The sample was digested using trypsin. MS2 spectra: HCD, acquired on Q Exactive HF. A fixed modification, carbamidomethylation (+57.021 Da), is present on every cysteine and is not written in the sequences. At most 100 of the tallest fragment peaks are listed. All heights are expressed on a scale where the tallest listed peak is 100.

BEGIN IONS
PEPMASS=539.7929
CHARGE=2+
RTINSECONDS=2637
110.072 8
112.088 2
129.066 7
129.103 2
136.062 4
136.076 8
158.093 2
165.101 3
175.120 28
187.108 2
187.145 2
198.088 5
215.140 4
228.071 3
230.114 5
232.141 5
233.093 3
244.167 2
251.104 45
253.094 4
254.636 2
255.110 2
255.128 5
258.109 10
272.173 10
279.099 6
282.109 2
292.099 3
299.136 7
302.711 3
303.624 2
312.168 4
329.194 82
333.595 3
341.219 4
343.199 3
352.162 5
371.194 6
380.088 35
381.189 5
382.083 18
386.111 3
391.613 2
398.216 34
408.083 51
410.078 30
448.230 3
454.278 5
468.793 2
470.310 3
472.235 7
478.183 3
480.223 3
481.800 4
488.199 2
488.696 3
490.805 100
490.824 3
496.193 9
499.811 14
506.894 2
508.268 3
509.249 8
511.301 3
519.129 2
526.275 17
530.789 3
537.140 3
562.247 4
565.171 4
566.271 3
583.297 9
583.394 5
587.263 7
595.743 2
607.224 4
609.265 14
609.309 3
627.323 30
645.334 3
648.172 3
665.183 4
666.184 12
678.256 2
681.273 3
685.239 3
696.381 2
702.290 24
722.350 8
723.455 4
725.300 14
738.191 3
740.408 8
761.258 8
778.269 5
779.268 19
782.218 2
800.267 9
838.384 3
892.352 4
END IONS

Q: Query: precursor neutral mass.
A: M = (m/z − 1.00728) × 2 = 1077.571 Da.

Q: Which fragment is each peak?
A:
- immonium R-NH3, 112.09
- y1-NH3+, 158.09
- y1+, 175.12
- b3-NH3+, 312.17
- b3+, 329.19
- b4-H3PO4+, 398.22
- y4+, 470.31
- b4-H2O+, 478.18
- parent-H3PO4++, 490.81
- b4+, 496.19
- b5-H3PO4+, 511.30
- parent-H2O++, 530.79
- y5+, 583.39
- y7-H3PO4+, 723.46

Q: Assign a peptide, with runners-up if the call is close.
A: TRAS[Phospho]LPVVR
Estimated confidence: very likely